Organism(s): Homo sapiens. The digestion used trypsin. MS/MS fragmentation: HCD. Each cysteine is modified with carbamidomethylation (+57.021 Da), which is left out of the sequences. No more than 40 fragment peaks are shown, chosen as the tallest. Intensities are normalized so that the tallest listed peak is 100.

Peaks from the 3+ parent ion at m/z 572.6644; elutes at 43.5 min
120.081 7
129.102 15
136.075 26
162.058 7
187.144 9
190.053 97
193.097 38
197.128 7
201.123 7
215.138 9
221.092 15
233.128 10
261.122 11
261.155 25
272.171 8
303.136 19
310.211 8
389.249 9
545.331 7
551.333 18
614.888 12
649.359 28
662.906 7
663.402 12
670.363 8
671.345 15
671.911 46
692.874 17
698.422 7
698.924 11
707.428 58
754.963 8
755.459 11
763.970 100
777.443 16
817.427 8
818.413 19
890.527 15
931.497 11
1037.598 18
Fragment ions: 763.970 = y_15^2, 190.053 = b_1, 707.428 = y_14^2, 671.911 = y_13^2, 261.155 = y_3, 303.136 = b_2, 551.333 = parent-64^3, 129.102 = y_1-18, 614.888 = y_12^2, 663.402 = y_13-17^2, 698.924 = y_14-18^2+i, 755.459 = y_15-17^2, 389.249 = y_4, 754.963 = y_15-18^2, 662.906 = y_13-18^2, 162.058 = a_1, 698.422 = y_14-18^2
Top candidate: (ac)-M(ox)LANSASVRILIKGGK
Probability: 90%
Modifications: acetylation on the N-terminus and oxidation on M1 | Chemical formula: C74H134N22O22S | Matched intensity: 59% | Backbone bonds with an ion: 6 of 15 | Species: Homo sapiens | Measured neutral mass: 1714.971 Da